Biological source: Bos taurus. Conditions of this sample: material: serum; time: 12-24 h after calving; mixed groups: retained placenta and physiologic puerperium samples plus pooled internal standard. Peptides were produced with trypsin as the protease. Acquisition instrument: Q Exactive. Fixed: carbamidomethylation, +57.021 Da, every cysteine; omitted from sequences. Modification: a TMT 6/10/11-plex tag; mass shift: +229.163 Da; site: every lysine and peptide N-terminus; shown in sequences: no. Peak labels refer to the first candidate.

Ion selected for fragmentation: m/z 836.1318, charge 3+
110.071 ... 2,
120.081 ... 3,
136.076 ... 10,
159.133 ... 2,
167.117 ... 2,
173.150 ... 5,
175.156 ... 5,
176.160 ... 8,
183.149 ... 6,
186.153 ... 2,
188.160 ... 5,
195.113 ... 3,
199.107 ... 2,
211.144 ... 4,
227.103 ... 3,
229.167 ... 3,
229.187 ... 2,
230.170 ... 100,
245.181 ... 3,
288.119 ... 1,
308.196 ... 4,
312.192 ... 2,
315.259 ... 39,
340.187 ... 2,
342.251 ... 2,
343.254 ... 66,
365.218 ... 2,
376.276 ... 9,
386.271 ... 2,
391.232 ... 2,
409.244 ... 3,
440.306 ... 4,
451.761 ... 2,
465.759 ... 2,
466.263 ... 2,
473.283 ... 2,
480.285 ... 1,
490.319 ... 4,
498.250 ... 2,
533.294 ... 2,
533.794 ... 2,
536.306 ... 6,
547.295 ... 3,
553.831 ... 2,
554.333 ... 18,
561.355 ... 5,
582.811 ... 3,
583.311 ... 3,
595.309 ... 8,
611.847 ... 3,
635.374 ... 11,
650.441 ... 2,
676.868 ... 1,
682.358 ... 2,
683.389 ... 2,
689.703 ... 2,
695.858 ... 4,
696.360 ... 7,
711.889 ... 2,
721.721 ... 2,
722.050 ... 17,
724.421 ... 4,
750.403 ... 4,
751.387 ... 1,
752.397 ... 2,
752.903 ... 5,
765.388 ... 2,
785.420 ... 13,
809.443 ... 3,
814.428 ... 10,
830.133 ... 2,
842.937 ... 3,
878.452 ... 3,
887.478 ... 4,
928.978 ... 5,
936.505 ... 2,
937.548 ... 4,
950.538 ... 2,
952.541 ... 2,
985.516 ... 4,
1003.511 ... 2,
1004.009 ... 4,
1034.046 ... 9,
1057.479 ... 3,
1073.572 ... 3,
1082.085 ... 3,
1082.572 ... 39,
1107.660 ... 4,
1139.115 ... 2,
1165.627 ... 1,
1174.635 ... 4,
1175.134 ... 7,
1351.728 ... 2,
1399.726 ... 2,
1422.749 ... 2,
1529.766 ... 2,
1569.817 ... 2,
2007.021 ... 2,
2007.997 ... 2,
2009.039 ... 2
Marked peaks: y1 at 376.276 | y2 at 536.306 | y3 at 635.374 | y4 at 750.403 | y5 at 1107.660 | y5^2 at 554.333 | y6^2 at 611.847 | y7 at 1351.728 | y8^2 at 711.889 | y9 at 1569.817 | y9^2 at 785.420 | y10^2 at 842.937 | y11^2 at 878.452 | y12^2 at 928.978 | y13^2 at 985.516 | y14^2 at 1034.046 | y14^3 at 689.703 | y15^2 at 1082.572 | y15^3 at 722.050 | b1 at 343.254 | b2 at 440.306 | b4 at 650.441 | b7 at 937.548 | b11 at 1399.726 | b13^2 at 936.505 | y15-18^2 at 1073.572 | a1 at 315.259 | prec-18^3 at 830.133 | int PP-28 at 167.117 | int PL-28 at 183.149 | int PP at 195.113 | int PL at 211.144 | int TAD at 288.119 | int PPL at 308.196 | int PLT at 312.192 | int PPLT at 409.244 | int PPLTA at 480.285 | int PPLTAD at 595.309 | immonium F at 120.081 | intact tag at 230.170
Match: LPPLTADFAEDKDVCK 99%
Mods: only the fixed ones | Formula: C104[13C]12H187N22[15N]3O33S | Backbone bonds with an ion: 15 of 15 | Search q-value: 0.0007 | Source protein: Albumin (ALB, P02769) | Residues: 325-340 | Peptide ends: one end was not made by the enzyme